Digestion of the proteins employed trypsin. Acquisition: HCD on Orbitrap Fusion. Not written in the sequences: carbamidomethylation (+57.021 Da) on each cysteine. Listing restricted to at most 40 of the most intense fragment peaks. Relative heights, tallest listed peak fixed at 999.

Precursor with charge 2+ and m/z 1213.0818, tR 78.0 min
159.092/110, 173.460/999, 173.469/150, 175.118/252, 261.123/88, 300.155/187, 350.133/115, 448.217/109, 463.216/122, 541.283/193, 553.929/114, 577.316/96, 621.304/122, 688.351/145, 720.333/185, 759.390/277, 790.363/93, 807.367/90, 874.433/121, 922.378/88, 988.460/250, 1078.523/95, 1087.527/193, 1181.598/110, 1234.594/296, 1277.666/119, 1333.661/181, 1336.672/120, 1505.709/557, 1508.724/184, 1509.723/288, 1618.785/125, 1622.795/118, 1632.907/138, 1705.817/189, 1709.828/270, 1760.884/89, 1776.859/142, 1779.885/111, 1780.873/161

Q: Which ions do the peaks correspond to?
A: y1 +R = 175.118, y5 = 541.283, y6 +F = 688.351, y7 +A = 759.390, y9 +ND = 988.460, y10 +V = 1087.527, y11 +F = 1234.594, y12 +V = 1333.661, y14 +GD = 1505.709, y15 +L = 1618.785, y16 +S = 1705.817, y17 +A = 1776.859, b3 +LGE = 300.155, b4 +Y = 463.216, b6 +WA = 720.333, b7 +S = 807.367, int. GEY = 350.133, imm W = 159.092

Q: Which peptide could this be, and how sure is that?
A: LGEYWASLGDVFVNDAFGTAHR
Estimated confidence: 0.99

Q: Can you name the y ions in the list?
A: y1, y5, y6, y7, y9, y10, y11, y12, y14, y15, y16 and y17.

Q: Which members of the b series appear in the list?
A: b3, b4, b6 and b7.

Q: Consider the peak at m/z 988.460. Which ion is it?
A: The signal at m/z 988.460 is annotated y9: the last 9 residues (NDAFGTAHR), charge 1+.

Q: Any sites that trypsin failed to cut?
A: None were missed.